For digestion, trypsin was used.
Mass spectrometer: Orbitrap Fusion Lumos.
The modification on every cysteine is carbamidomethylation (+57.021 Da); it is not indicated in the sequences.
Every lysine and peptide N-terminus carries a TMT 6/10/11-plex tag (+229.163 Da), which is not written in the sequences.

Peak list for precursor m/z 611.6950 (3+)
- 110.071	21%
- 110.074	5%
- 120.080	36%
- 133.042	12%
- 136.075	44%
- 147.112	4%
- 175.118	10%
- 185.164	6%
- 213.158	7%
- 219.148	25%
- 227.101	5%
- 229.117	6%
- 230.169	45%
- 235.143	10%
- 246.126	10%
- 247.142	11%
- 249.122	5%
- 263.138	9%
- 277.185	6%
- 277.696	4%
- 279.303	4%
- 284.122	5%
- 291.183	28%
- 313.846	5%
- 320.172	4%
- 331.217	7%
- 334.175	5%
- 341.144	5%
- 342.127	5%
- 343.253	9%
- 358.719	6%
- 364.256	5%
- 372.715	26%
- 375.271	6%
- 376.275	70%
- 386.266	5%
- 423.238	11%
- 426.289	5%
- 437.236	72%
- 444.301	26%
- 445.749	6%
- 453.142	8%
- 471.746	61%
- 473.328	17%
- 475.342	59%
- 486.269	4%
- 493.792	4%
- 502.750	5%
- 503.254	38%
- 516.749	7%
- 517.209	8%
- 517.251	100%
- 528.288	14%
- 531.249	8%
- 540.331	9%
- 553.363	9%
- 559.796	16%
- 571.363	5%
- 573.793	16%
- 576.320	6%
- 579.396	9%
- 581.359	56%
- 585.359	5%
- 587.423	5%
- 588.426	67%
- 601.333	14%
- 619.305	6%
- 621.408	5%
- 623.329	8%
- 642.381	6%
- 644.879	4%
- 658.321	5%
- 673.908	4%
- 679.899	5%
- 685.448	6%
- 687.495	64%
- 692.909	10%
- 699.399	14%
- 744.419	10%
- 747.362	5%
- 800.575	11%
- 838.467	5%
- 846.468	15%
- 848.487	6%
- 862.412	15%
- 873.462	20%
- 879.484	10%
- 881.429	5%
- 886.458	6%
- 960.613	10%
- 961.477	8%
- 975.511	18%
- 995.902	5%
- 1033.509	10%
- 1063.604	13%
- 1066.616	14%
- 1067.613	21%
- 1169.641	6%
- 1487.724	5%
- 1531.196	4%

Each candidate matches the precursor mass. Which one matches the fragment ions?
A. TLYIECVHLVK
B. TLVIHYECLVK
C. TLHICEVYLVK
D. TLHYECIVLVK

Answer: D (TLHYECIVLVK). Ion types: b and y; matched: 6 for A, 6 for B, 8 for C and 17 for D.

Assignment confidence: 99%
Matched peaks:
376.275	y1 +K
475.342	y2 +V
588.426	y3 +L
687.495	y4 +V
800.575	y5 +I
960.613	y6 +C
331.217	b1 +T
444.301	b2 +L
581.359	b3 +H
291.183	b3++
744.419	b4 +Y
372.715	b4++
873.462	b5 +E
437.236	b5++
517.251	b6++ +C
573.793	b7++ +I
623.329	b8++ +V
426.289	b2-H2O
553.363	a3
185.164	int IV-CO
213.158	int IV
453.142	int YEC
110.071	immonium H
133.042	immonium C(cam)
136.075	immonium Y
230.169	whole tag